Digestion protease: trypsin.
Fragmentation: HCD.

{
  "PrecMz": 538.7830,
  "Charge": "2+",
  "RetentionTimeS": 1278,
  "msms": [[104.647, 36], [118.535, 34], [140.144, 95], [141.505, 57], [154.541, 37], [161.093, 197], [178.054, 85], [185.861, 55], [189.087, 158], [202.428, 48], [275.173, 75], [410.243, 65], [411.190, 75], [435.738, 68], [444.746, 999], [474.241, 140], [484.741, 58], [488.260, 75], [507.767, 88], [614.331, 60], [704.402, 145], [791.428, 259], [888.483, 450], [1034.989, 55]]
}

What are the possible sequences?
TSPSSDKVQK (prob. 0.99)

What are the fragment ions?
161.09 is a(2), 189.09 is b(2), 275.17 is y(2), 435.74 is y(8)-18^2, 444.75 is y(8)^2, 488.26 is y(9)^2, 704.40 is y(6), 791.43 is y(7), 888.48 is y(8)

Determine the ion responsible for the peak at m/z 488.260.
The signal at m/z 488.260 corresponds to y(9)^2, namely the last 9 residues (SPSSDKVQK), charge 2+.

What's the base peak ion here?
m/z: 444.746 | Ion: y(8)^2 | Description: the last 8 residues (PSSDKVQK), charge 2+

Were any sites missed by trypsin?
The sequence shows 1: after K7.